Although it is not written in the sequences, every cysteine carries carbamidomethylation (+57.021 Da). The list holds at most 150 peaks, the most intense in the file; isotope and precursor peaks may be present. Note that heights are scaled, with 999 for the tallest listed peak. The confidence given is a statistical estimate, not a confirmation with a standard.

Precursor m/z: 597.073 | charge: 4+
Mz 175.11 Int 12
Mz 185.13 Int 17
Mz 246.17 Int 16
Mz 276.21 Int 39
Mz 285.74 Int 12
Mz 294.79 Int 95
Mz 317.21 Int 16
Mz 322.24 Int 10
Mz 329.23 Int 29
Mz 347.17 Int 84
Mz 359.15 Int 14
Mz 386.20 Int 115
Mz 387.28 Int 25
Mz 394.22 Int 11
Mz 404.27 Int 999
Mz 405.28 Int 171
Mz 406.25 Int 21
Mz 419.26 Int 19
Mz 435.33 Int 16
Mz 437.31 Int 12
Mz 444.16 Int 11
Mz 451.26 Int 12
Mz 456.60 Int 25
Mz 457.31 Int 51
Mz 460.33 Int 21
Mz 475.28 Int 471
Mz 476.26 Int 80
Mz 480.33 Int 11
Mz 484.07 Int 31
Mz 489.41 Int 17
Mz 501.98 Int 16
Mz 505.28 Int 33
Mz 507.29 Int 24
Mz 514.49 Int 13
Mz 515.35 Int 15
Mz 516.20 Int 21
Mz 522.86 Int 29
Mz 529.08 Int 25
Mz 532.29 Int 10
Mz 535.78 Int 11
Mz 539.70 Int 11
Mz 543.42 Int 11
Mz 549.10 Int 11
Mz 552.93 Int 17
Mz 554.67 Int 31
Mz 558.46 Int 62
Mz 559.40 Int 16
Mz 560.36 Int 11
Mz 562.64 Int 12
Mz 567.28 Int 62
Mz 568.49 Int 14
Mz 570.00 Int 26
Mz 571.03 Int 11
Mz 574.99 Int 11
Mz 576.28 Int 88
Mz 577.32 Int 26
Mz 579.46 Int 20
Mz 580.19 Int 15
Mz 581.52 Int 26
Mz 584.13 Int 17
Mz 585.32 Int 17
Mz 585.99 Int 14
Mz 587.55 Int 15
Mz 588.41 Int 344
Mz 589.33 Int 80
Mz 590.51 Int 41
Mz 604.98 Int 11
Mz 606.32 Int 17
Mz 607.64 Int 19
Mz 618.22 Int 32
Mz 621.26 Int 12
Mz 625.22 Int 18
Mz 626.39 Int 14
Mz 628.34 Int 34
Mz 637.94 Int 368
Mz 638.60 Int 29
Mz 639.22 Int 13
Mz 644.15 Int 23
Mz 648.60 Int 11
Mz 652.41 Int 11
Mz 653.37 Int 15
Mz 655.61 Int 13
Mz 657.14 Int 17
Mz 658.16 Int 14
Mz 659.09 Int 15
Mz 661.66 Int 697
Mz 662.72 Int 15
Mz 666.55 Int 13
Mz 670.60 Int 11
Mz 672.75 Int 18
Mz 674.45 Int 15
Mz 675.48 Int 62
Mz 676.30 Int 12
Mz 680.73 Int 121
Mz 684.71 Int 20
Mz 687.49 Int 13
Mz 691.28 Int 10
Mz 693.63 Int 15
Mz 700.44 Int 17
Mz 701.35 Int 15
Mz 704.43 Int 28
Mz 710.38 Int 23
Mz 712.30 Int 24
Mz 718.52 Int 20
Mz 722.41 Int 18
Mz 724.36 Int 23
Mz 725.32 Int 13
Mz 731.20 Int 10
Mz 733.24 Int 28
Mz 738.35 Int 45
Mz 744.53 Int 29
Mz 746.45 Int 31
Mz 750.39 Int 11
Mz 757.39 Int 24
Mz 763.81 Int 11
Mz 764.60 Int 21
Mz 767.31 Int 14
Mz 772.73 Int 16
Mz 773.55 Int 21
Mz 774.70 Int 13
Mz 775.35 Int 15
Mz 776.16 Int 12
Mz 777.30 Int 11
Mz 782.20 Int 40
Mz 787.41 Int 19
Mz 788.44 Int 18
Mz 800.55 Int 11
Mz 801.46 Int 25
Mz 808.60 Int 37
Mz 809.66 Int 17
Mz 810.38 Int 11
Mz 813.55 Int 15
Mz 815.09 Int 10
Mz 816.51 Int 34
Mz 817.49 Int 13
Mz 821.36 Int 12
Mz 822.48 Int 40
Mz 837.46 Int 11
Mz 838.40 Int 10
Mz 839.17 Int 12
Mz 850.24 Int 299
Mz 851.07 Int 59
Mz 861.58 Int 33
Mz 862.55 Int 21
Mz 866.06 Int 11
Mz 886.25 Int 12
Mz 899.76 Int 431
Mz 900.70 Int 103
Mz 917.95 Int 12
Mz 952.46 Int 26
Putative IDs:
  AIHDGKPVYTNVFAAGGVIAGATR, 0.90
Modifications: none
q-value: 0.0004
Peak assignments:
mz,ion
276.21,y2+
294.79,y6++
329.23,y3-H2O+
347.17,y3+
386.20,y4-H2O+
404.27,y4+
405.28,y4+ 13C
457.31,y5-H2O+
475.28,y5+
588.41,y6+
589.33,y6+ 13C
637.94,b19+++
661.66,b20+++
680.73,b21+++
744.53,y8+
757.39,b14++
850.24,b17++
899.76,b18++

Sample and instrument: The sample derives from Cutibacterium granulosum DSM 20700. The enzyme used for digestion was trypsin. The measurements used Orbitrap Fusion Lumos as the mass spectrometer and CID for fragmentation. MS2 resolution: low (0.5 m/z tolerance).